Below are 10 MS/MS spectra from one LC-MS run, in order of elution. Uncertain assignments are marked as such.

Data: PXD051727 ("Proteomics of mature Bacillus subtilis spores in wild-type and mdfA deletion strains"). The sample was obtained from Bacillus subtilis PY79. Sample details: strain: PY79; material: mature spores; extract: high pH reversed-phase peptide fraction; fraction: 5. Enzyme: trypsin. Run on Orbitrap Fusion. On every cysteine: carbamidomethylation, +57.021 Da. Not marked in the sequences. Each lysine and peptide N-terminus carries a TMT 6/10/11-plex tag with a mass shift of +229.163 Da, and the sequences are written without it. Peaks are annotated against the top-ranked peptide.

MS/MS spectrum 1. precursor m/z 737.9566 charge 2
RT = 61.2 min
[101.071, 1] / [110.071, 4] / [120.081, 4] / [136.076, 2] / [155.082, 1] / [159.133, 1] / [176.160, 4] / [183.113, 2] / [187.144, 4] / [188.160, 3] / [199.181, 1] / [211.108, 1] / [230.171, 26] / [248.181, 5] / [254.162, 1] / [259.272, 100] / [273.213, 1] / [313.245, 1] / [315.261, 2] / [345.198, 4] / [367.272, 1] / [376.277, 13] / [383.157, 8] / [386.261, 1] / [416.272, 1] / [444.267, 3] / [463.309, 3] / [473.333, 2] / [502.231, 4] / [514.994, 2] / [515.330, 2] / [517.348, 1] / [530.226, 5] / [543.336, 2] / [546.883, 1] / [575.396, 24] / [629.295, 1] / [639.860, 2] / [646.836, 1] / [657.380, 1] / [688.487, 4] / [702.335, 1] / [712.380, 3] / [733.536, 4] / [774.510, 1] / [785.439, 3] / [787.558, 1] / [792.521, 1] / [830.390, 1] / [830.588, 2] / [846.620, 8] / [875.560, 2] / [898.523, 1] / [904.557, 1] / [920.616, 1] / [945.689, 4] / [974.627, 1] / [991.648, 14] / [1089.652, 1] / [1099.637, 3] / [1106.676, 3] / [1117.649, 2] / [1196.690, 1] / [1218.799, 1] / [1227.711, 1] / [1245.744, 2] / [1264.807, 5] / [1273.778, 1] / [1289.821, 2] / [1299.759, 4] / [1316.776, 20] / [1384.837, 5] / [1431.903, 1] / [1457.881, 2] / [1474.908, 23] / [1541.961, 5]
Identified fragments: 376.277 y1, 463.309 y2, 345.198 b1, 444.267 b2, 543.336 b3, 657.380 b4, 785.439 b5, 898.523 b6, 416.272 a2, 101.071 imm. Q, 230.171 whole tag
Likeliest peptide: DVVNQIISK at M+1
Confidence in the match: fairly high, 90%
Monoisotopic mass: 1472.8968 Da | Taxon: Bacillus subtilis

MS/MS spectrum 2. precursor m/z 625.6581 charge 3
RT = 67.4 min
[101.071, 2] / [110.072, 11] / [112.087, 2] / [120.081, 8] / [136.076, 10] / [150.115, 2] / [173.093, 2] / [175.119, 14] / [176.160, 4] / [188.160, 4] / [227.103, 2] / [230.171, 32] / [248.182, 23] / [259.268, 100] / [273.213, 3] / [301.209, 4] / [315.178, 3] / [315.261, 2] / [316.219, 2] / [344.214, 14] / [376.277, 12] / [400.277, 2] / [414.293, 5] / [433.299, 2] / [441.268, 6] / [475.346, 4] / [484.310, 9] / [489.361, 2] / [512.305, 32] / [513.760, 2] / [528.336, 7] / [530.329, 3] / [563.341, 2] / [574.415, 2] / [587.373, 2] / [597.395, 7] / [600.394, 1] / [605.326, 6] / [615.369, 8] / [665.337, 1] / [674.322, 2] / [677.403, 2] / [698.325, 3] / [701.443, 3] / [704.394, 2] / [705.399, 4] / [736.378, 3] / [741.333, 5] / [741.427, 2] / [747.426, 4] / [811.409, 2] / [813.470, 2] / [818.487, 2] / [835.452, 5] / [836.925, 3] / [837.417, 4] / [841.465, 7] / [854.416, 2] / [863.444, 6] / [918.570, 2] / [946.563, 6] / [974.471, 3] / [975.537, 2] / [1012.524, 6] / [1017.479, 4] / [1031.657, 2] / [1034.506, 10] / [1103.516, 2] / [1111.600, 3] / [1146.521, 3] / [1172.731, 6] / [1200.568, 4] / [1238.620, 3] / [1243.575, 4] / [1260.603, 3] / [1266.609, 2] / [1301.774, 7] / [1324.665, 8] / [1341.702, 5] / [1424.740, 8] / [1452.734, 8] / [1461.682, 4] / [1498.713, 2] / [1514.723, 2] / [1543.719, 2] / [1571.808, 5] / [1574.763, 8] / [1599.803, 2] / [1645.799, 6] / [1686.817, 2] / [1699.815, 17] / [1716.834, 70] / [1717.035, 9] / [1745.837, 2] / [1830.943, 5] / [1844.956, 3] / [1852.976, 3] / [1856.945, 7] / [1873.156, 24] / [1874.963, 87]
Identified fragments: 175.119 y1, 665.337 y5, 736.378 y6, 1012.524 y8, 1260.603 y10, 674.322 y11^2+, 1461.682 y12, 1574.763 y13, 301.209 b1, 414.293 b2, 528.336 b3, 615.369 b4, 863.444 b6, 1324.665 b10, 1452.734 b11, 1599.803 b12, 1146.521 y9-NH3, 1243.575 y10-NH3, 273.213 a1, 587.373 a4, 835.452 a6, 1424.740 a11, 1571.808 a12, 1874.963 precursor, 101.071 imm. Q, 112.087 imm. R-NH3, 120.081 imm. F, 136.076 imm. Y, 230.171 whole tag
Likeliest peptide: ALNSPEYIANQFTR with a sodium ion in place of a proton (+21.982 Da) (unlocalised)
Confidence in the match: low, 40%

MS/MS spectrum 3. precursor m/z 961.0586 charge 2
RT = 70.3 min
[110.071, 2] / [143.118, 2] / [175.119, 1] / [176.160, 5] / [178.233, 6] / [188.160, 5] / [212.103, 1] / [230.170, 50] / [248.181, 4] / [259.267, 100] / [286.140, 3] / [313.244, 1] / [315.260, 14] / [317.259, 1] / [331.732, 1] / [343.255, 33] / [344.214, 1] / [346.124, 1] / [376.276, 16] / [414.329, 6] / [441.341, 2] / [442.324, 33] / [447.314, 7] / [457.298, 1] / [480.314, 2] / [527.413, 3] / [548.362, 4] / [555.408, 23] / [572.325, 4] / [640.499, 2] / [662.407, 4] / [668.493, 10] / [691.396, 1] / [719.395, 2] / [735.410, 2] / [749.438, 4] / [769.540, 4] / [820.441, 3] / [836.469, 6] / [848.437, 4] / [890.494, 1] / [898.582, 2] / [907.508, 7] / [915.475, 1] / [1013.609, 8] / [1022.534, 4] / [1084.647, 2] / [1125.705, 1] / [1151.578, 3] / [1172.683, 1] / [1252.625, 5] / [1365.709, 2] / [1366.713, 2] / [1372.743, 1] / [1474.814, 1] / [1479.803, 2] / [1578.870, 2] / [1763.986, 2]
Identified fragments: 376.276 y1, 447.314 y2, 548.362 y3, 662.407 y4, 749.438 y5, 836.469 y6, 907.508 y7, 1022.534 y8, 1151.578 y9, 1252.625 y10, 1365.709 y11, 343.255 b1, 442.324 b2, 555.408 b3, 668.493 b4, 769.540 b5, 898.582 b6, 1013.609 b7, 1084.647 b8, 1372.743 b11, 315.260 a1, 414.329 a2, 527.413 a3, 640.499 a4, 346.124 internal TED, 230.170 whole tag, 1366.713 y11 isotope
Likeliest peptide: LVLLTEDASSNTAK at M+1
Confidence in the match: high, 99%
Monoisotopic mass: 1919.0981 Da | Taxon: Bacillus subtilis

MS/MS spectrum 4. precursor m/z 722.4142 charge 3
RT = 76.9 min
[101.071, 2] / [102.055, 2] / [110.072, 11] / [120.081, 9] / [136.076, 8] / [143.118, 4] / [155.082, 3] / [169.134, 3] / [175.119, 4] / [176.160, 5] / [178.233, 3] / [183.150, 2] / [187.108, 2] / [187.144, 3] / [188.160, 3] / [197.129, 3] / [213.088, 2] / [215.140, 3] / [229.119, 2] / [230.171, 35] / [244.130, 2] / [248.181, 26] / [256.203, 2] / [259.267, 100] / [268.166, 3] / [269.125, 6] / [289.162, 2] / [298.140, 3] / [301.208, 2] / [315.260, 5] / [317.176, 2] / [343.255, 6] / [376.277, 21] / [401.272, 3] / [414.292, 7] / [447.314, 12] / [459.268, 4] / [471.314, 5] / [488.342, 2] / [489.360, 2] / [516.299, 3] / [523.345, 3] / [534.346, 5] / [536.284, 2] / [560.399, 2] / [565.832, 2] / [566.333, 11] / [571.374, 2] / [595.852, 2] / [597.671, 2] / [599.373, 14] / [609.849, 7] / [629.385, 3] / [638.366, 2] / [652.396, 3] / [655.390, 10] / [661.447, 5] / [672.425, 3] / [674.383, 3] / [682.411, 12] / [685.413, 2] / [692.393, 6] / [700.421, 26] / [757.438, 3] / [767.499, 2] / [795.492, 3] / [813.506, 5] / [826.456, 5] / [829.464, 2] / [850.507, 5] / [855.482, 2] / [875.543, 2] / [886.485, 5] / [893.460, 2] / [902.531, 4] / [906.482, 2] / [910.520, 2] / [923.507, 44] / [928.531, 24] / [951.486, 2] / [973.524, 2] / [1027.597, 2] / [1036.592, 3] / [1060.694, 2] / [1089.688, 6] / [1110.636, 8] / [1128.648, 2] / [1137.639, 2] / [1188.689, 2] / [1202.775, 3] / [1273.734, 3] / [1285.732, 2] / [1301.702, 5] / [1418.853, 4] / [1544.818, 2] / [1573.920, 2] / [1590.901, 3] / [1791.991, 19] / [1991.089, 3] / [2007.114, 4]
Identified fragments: 175.119 y1, 289.162 y3, 459.268 y5, 655.390 y7, 826.456 y9, 923.507 y10, 1036.592 y11, 1137.639 y12, 343.255 b1, 414.292 b2, 471.314 b3, 599.373 b4, 700.421 b5, 813.506 b6, 928.531 b7, 1027.597 b8, 1128.648 b9, 638.366 y7-NH3, 906.482 y10-NH3, 609.849 y13-H2O^2+, 682.411 b5-H2O, 795.492 b6-H2O, 910.520 b7-H2O, 1110.636 b9-H2O, 315.260 a1, 571.374 a4, 672.425 a5, 268.166 internal LPG, 269.125 internal PGN, 536.284 internal PGNPVA, 101.071 imm. Q, 230.171 whole tag
Likeliest peptide: LAGQTIDVTLPGNPVAVGGR at M+1
Confidence in the match: high, 99%
Monoisotopic mass: 2163.2215 Da | Taxon: Bacillus subtilis

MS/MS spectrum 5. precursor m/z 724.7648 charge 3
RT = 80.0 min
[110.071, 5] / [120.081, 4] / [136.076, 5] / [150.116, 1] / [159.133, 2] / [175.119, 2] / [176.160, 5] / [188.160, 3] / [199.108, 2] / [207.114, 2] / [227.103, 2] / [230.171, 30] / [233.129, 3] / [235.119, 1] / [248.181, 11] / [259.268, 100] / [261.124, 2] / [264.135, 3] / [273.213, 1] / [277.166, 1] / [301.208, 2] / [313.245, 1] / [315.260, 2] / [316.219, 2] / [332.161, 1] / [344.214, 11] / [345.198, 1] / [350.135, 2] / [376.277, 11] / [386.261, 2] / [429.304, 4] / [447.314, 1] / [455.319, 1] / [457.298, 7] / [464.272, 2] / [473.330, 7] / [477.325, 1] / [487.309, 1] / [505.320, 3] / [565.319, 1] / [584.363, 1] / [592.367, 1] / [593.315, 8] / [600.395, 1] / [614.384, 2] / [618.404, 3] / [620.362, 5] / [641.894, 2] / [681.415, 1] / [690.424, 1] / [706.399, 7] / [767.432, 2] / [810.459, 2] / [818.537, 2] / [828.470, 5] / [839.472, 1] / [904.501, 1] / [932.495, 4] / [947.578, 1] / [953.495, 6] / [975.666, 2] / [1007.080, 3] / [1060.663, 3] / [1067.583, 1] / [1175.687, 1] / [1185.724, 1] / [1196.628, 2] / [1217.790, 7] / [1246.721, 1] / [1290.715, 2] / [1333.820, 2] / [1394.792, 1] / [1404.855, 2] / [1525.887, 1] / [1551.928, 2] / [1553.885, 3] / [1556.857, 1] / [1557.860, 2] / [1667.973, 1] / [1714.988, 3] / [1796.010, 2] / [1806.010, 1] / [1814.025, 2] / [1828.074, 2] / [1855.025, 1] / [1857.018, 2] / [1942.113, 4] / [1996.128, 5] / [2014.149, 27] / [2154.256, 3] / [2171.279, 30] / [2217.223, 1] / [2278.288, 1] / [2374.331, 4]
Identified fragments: 376.277 y1, 505.320 y2, 618.404 y3, 975.666 y4, 1217.790 y6, 344.214 b1, 457.298 b2, 620.362 b3, 767.432 b4, 953.495 b6, 487.309 y2-H2O, 600.395 y3-H2O, 316.219 a1, 429.304 a2, 592.367 a3, 120.081 imm. F, 136.076 imm. Y, 230.171 whole tag
Likeliest peptide: NIYFADIEKLEK at M+2
Confidence in the match: high, 99%
Monoisotopic mass: 2169.2654 Da | Taxon: Bacillus subtilis

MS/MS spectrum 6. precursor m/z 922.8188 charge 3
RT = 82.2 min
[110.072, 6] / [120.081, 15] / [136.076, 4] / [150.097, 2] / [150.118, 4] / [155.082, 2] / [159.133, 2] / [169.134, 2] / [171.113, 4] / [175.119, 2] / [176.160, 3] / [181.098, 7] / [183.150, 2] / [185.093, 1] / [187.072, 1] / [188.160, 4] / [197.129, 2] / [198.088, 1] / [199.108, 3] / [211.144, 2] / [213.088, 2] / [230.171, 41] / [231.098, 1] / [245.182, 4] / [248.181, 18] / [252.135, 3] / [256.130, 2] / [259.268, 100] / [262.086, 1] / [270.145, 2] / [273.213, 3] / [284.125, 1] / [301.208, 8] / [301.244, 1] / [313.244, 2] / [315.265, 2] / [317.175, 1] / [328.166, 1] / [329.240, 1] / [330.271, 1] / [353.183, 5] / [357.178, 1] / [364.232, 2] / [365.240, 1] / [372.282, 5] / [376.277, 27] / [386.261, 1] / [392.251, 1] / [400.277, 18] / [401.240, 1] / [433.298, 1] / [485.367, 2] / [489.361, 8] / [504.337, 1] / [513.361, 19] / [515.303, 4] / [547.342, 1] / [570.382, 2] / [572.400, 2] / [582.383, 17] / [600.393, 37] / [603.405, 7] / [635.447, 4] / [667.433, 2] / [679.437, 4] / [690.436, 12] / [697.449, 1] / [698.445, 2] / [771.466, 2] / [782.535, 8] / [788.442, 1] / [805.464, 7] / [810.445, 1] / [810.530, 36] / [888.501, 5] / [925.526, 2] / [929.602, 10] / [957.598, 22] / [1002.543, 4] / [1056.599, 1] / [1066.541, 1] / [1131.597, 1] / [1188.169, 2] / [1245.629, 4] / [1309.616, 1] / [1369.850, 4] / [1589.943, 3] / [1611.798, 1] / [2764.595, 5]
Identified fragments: 376.277 y1, 489.361 y2, 245.182 y2^2+, 603.405 y3, 690.436 y4, 805.464 y5, 1066.541 y7, 301.208 b1, 400.277 b2, 513.361 b3, 600.393 b4, 697.449 b5, 810.530 b6, 957.598 b7, 788.442 y5-NH3, 888.501 y6-CH4SO, 1002.543 y7-CH4SO, 1245.629 y10-CH4SO, 582.383 b4-H2O, 679.437 b5-H2O, 273.213 a1, 372.282 a2, 485.367 a3, 572.400 a4, 782.535 a6, 929.602 a7, 171.113 internal PT-CO, 181.098 internal PT-H2O, 183.150 internal PL-CO, 185.093 internal SP, 187.072 internal EG, 199.108 internal PT, 211.144 internal PL, 213.088 internal TE-H2O, 231.098 internal TE, 252.135 internal PTA-H2O, 262.086 internal NM[+15.9949], 270.145 internal PTA, 120.081 imm. F, 230.171 whole tag
Likeliest peptide: AVLSPLFPTATEGGENM[+15.9949]DSNLK at M+1
Confidence in the match: high, 99%
Monoisotopic mass: 2764.4359 Da | Taxon: Bacillus subtilis

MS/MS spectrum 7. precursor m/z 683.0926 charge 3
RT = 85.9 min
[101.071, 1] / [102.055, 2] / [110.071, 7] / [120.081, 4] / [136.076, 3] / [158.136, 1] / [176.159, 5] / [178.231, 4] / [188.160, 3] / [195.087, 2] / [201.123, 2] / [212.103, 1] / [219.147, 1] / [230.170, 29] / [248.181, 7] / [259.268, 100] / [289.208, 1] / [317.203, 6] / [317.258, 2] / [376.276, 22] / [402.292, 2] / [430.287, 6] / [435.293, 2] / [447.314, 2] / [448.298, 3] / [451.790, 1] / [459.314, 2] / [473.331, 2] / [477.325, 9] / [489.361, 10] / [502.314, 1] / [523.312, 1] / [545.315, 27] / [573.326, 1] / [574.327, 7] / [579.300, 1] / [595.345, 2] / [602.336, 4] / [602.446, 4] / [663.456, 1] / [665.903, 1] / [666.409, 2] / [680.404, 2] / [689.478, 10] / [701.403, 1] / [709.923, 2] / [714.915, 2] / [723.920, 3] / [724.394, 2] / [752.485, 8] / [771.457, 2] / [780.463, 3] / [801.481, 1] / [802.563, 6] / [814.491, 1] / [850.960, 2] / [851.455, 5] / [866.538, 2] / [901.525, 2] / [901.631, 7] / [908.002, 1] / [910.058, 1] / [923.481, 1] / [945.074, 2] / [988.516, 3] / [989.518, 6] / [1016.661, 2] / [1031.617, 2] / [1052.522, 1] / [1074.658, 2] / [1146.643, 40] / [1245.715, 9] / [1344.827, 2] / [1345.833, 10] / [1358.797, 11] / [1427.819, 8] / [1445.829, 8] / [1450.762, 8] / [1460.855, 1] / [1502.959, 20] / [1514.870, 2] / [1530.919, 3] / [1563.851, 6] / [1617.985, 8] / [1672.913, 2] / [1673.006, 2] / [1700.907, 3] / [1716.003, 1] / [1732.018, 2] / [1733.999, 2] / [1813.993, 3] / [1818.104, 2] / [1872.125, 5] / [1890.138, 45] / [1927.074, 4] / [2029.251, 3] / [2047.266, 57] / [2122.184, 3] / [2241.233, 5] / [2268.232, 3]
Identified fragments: 376.276 y1, 489.361 y2, 602.446 y3, 689.478 y4, 802.563 y5, 901.631 y6, 1016.661 y7, 1502.959 y9, 1617.985 y10, 317.203 b1, 430.287 b2, 545.315 b3, 451.790 b4^2+, 1031.617 b5, 1146.643 b6, 1245.715 b7, 1358.797 b8, 1445.829 b9, 1427.819 b9-H2O, 289.208 a1, 402.292 a2, 2047.266 precursor, 602.336 internal N[+0.9840]KE, 701.403 internal KEDV, 102.055 imm. E, 230.170 whole tag
Likeliest peptide: SLN[+0.9840]KEDVLSILK
Confidence in the match: high, 99%
Monoisotopic mass: 2046.2545 Da | Precursor error: +0.7 ppm | Taxon: Bacillus subtilis

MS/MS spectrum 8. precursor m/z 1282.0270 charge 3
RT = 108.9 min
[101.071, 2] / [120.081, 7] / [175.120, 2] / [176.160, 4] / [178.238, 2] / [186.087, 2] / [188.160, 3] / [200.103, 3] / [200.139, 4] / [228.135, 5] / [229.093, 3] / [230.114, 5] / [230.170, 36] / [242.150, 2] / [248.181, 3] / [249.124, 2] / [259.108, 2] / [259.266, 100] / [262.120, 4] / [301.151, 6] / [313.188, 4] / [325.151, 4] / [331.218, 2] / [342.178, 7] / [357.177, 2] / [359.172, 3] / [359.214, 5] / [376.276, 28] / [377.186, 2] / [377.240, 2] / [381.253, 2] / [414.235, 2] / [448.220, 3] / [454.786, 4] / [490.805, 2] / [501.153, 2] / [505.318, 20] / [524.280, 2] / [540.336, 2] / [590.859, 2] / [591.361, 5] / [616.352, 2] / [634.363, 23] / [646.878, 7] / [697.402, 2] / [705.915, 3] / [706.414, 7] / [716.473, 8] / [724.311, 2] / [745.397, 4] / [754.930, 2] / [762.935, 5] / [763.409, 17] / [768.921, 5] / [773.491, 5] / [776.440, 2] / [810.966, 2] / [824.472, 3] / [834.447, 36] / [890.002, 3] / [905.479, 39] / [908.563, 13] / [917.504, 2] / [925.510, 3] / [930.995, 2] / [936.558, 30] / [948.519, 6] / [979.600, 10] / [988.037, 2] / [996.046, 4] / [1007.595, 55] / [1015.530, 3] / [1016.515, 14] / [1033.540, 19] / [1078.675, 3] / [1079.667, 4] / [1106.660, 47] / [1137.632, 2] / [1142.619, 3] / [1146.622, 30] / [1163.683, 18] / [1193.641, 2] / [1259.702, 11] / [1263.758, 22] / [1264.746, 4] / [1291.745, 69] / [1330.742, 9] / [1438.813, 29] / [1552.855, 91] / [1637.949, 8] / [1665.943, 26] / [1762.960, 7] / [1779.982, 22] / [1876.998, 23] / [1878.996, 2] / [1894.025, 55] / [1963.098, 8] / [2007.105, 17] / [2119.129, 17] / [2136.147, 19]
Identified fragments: 376.276 y1, 505.318 y2, 634.363 y3, 763.409 y4, 834.447 y5, 905.479 y6, 1033.540 y7, 1146.622 y8, 1259.702 y9, 1330.742 y10, 359.214 b1, 716.473 b2, 773.491 b3, 936.558 b4, 1007.595 b5, 1106.660 b6, 1163.683 b7, 1291.745 b8, 1438.813 b9, 1552.855 b10, 1665.943 b11, 1779.982 b12, 1894.025 b13, 2007.105 b14, 2136.147 b15, 616.352 y3-H2O, 745.397 y4-H2O, 1015.530 y7-H2O, 1016.515 y7-NH3, 824.472 b11-H2O^2+, 1762.960 b12-NH3, 1876.998 b13-NH3, 2119.129 b15-NH3, 331.218 a1, 908.563 a4, 979.600 a5, 1078.675 a6, 1637.949 a11, 186.087 internal GQ, 200.103 internal QA, 200.139 internal NL-CO, 228.135 internal NL, 229.093 internal NN, 230.114 internal TQ, 242.150 internal LQ, 249.124 internal FT, 262.120 internal FN, 301.151 internal TQA, 313.188 internal QAI, 342.178 internal NLN, 357.177 internal NLE, 359.172 internal FTQ-H2O, 377.186 internal FTQ, 414.235 internal TQAI, 448.220 internal FTQA, 101.071 imm. Q, 120.081 imm. F, 230.170 whole tag
Likeliest peptide: EKGYAVGQFNLNNLEFTQAILQAAEEEK at M+2
Confidence in the match: high, 98%
Monoisotopic mass: 3841.0507 Da | Taxon: Bacillus subtilis

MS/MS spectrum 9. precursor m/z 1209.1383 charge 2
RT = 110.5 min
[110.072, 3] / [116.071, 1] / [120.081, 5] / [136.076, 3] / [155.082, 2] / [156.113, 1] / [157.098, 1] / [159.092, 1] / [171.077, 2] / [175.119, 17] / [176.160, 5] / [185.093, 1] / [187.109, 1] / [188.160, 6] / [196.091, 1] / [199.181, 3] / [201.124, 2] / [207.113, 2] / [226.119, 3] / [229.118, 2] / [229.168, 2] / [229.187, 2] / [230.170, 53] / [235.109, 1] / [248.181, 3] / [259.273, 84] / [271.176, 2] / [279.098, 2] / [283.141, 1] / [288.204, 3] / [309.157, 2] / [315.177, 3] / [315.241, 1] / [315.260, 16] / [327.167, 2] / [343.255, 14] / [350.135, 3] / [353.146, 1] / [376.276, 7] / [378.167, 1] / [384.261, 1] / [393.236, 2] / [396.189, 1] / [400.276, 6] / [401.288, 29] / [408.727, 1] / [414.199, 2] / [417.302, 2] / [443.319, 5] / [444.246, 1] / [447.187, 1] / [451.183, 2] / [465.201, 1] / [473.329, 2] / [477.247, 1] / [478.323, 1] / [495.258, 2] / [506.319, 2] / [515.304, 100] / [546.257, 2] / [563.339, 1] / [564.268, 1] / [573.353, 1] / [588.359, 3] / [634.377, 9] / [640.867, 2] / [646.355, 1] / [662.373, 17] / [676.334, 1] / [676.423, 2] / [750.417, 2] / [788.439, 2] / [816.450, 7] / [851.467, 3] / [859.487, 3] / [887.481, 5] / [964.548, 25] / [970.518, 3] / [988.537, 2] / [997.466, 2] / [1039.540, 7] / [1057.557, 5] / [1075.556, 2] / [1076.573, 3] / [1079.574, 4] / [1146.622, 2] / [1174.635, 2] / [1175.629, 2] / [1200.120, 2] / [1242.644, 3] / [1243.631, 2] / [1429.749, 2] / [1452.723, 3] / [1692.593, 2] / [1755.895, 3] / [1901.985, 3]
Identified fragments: 175.119 y1, 288.204 y2, 401.288 y3, 750.417 y6, 851.467 y7, 964.548 y8, 1079.574 y9, 1242.644 y10, 1901.985 y17, 343.255 b1, 400.276 b2, 515.304 b3, 662.373 b4, 816.450 b6, 887.481 b7, 988.537 b8, 1075.556 b9, 1174.635 b10, 1452.723 b12, 271.176 y2-NH3, 384.261 y3-NH3, 646.355 y5-NH3, 970.518 b8-H2O, 1057.557 b9-H2O, 315.260 a1, 634.377 a4, 859.487 a7, 1200.120 precursor-NH3^2+, 155.082 internal PG, 187.109 internal SV, 201.124 internal DL-CO, 207.113 internal SF-CO, 226.119 internal PGA, 229.118 internal DL, 235.109 internal SF, 279.098 internal YD, 327.167 internal PGAT, 350.135 internal SFD, 378.167 internal VYD, 414.199 internal PGATS, 451.183 internal TSFD, 465.201 internal SVYD, 120.081 imm. F, 136.076 imm. Y, 230.170 whole tag, 1175.629 b10 isotope
Likeliest peptide: IGDFPGATSVYDLTSFDLIR at M+1
Confidence in the match: high, 99%
Monoisotopic mass: 2415.2525 Da | Taxon: Bacillus subtilis

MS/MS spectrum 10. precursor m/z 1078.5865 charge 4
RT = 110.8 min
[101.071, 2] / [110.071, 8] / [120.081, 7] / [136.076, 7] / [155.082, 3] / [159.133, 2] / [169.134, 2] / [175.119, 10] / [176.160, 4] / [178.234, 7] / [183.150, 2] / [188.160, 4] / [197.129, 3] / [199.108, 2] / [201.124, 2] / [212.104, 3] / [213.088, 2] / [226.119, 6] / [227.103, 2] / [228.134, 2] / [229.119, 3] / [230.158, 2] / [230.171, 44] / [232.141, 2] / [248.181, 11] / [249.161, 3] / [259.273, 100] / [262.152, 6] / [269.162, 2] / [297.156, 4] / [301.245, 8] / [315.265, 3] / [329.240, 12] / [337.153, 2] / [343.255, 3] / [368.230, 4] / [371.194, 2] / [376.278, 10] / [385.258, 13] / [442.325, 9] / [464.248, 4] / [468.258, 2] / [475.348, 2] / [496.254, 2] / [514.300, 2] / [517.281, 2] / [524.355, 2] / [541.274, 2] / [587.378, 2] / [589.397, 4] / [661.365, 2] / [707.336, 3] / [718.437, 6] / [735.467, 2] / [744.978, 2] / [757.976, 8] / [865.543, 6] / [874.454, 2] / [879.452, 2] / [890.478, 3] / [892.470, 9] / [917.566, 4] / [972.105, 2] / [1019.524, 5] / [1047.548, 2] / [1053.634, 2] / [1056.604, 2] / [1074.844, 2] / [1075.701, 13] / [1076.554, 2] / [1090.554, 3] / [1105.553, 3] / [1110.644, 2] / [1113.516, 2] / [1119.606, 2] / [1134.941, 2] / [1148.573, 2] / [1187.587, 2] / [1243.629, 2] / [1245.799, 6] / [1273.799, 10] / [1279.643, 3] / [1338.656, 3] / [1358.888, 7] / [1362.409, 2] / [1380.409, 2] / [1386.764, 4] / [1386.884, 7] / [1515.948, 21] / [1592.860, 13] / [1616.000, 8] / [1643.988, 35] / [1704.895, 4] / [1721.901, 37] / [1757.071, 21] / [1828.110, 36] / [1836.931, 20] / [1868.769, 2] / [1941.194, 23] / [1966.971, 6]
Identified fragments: 175.119 y1, 385.258 y3, 514.300 y4, 661.365 y5, 890.478 y7, 1019.524 y8, 1148.573 y9, 1592.860 y11, 1721.901 y12, 1836.931 y13, 329.240 b1, 442.325 b2, 589.397 b3, 718.437 b4, 1075.701 b5, 1273.799 b7, 1386.884 b8, 757.976 b9^2+, 1643.988 b10, 1757.071 b11, 1828.110 b12, 1941.194 b13, 368.230 y3-NH3, 301.245 a1, 1245.799 a7, 1358.888 a8, 1616.000 a10, 199.108 internal PT, 227.103 internal EP, 371.194 internal IQE, 101.071 imm. Q, 120.081 imm. F, 136.076 imm. Y, 230.171 whole tag
Likeliest peptide: VLFEKPTIQELALYLEEN[+0.9840]ESKEEQTFEPIR
Confidence in the match: fairly high, 90%
Monoisotopic mass: 4310.3182 Da | Precursor error: -0.3 ppm | Taxon: Bacillus subtilis